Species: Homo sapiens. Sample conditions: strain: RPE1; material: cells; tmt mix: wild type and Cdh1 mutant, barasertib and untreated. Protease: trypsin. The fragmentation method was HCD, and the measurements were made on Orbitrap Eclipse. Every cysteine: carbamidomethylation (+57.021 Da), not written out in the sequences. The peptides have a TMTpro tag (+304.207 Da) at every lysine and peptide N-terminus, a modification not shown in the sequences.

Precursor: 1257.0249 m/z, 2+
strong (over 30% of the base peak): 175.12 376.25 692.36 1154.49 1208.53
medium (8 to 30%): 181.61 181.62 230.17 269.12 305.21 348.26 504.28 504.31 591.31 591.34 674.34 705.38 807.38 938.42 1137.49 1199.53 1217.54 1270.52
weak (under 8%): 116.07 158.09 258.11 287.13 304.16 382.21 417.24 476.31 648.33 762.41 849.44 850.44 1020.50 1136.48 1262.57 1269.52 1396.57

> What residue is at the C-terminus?
The residue is arginine (R).

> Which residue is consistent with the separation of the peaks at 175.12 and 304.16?
The distance between the peaks is 129.04, which fits the residue mass of glutamate (E), 129.04.

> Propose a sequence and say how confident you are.
AQSNGSGNGS[+79.9663]DSEMDTSSLER - 98%

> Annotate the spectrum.
  158.09 y(1)-NH3+
  175.12 y(1)+
  287.13 y(2)-NH3+
  304.16 y(2)+
  305.21 intact tag
  348.26 a(1)+
  376.25 b(1)+
  417.24 y(3)+
  476.31 a(2)+
  504.28 y(4)+
  504.31 b(2)+
  591.31 y(5)+
  591.34 b(3)+
  674.34 y(6)-H2O+
  692.36 y(6)+
  705.38 b(4)+
  762.41 b(5)+
  807.38 y(7)+
  849.44 b(6)+
  850.44 b(6)+ iso1
  938.42 y(8)+
  1020.50 b(8)+
  1136.48 y(10)-H2O+
  1154.49 y(10)+
  1269.52 y(11)+
  1270.52 y(11)+ iso1

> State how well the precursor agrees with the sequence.
Compared with the calculated m/z (1257.0246), the error amounts to +0.3 ppm.

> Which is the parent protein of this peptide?
Rho GTPase-activating protein 35 (ARHGAP35, Q9NRY4), residues 1125 to 1145.